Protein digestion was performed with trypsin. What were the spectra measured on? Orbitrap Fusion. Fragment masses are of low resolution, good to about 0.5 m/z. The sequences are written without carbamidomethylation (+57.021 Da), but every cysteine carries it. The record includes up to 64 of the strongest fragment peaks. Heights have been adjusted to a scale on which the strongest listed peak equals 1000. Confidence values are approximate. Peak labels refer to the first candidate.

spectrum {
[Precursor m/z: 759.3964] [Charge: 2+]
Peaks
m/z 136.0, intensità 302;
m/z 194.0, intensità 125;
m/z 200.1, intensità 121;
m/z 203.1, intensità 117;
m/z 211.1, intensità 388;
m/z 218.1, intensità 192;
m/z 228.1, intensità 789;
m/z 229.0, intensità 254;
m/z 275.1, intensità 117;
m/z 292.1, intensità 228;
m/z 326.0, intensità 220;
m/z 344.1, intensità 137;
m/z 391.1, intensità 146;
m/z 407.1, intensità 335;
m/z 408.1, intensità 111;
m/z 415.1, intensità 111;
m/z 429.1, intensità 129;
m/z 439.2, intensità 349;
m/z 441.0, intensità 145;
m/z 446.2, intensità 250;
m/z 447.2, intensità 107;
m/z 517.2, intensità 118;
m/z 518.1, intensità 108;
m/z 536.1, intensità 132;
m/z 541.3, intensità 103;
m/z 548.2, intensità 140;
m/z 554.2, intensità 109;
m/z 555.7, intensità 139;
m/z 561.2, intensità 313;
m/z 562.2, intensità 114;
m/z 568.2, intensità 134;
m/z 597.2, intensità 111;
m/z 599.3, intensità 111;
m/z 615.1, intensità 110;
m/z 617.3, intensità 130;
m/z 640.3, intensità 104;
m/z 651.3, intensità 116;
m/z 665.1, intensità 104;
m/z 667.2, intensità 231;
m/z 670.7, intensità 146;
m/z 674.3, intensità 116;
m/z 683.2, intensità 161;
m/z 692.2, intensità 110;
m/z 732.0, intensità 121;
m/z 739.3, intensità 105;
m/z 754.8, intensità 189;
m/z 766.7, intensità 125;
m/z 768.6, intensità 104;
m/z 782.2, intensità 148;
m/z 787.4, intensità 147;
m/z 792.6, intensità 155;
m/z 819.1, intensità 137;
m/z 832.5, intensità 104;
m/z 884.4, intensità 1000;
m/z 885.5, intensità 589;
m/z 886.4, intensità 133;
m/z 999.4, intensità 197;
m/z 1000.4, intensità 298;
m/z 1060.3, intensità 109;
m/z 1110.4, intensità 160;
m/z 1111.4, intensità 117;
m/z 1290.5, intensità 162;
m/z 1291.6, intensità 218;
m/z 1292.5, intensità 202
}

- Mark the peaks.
  218.1 is y2, 446.2 is y4, 561.2 is y5, 674.3 is y6, 787.4 is y7, 884.4 is y8, 999.4 is y9, 1290.5 is y11, 228.1 is b2, 391.1 is b3, 211.1 is b2-NH3, 617.3 is b5-NH3, 200.1 is a2 or y2-H2O, 136.0 is imm. Y, 562.2 is y5 13C, 885.5 is y8 13C

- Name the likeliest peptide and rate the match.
  1. VQYQDPLIDEVAK	99%